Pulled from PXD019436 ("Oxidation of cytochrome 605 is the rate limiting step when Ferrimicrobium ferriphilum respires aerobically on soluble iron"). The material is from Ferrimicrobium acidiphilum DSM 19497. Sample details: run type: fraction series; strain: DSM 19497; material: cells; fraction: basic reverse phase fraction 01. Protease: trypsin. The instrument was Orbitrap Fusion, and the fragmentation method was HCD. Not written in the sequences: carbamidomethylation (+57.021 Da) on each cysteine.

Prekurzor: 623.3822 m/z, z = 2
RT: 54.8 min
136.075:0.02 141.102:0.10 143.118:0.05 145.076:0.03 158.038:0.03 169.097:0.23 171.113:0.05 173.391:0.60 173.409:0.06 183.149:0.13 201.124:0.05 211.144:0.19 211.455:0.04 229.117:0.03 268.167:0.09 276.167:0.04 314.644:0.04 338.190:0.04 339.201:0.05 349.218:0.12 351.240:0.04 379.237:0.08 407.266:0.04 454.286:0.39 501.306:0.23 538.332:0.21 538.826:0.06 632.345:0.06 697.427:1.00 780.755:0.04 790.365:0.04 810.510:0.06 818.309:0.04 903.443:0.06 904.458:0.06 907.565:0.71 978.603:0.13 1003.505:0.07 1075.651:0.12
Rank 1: VAPAPLPVPVTGK 99%
PTMs: none
Elemental formula: C59H100N14O15
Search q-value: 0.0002
Protein match: Phage tail sheath protein (FEAC_28460, A0A0D8FR14)
Position in protein: 210-222
Taxon: Ferrimicrobium acidiphilum
Precursor neutral mass: 1244.750 Da
Cleavage: one end was not made by the enzyme
Ions assigned: 697.427 y7 | 907.565 y9 | 454.286 y9 2+ | 501.306 y5 | 169.097 int. AP | 538.332 y11 2+ | 211.144 int. PL | 978.603 y10 | 183.149 int. PL-CO | 1075.651 y11 | 349.218 y7 2+ | 141.102 int. AP-CO | 268.167 b3 | 379.237 int. PAPL | 810.510 y8 | 201.124 int. VT | 143.118 a2 | 339.201 b4 | 171.113 b2 | 407.266 int. PLPV